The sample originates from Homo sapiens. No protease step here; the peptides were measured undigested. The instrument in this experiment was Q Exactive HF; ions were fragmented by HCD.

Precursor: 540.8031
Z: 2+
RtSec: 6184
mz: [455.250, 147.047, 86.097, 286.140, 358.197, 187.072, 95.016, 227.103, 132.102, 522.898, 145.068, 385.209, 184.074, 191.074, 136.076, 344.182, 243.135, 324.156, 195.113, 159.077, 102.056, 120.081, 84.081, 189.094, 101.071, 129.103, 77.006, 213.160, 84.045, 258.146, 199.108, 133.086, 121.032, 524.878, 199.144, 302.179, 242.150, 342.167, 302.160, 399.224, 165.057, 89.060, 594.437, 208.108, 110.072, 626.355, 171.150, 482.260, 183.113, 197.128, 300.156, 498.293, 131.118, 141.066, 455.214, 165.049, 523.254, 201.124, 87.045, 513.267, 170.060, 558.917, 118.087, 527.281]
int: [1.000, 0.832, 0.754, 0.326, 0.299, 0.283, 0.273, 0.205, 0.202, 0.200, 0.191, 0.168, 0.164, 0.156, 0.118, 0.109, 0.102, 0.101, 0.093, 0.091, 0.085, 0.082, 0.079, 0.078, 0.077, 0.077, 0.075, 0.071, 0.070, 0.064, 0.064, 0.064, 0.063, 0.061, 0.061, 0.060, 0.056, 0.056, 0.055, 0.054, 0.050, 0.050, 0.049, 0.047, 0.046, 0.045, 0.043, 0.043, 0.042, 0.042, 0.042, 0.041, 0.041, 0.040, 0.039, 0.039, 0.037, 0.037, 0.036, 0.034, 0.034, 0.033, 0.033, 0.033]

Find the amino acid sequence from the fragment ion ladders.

Precursor m/z 540.8031, charge 2+, neutral mass 1079.592 Da.

Take water plus a proton (19.018) as the start and read the y series from the C-terminus:
y1 132.102: +113.084 = L/I
y3 358.197: +226.095 = a gap (could be E + P, in either order)
y4 455.250: +97.053 = P
Remainder from the last y ion to MH+: 625.35 = a stretch that the mass alone does not identify

b ladder, read from the N-terminal end, beginning with a proton (1.007):
b 187.072: +186.065 = a gap (could be W, or A + D, or E + G, in either order)
b 286.140: +99.068 = V
b 385.209: +99.069 = V
b 498.293: +113.084 = L/I
b 626.355: +128.062 = Q

From these steps alone: [gap 186.065]VVLQP[gap 226.095]L. Each L may be isoleucine.

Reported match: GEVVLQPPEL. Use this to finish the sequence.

The gap of 186.065 is GE, calculated 186.064.
The gap of 226.095 is PE, calculated 226.095.
Peptide mass: 1079.586 Da (calculated).

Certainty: 99%
Ion assignments: 84.045 immonium E-18; 86.097 immonium L/I; 101.071 immonium Q; 102.056 immonium E; 132.102 y1; 159.077 a2; 171.150 int(VV-28); 187.072 b2; 195.113 int(PP); 199.108 int(PE-28); 199.144 int(VV); 213.160 int(VL); 227.103 int(PE); 242.150 int(LQ); 243.135 y2-18; 258.146 a3; 286.140 b3; 324.156 int(PPE); 358.197 y3; 385.209 b4; 455.250 y4; 498.293 b5; 626.355 b6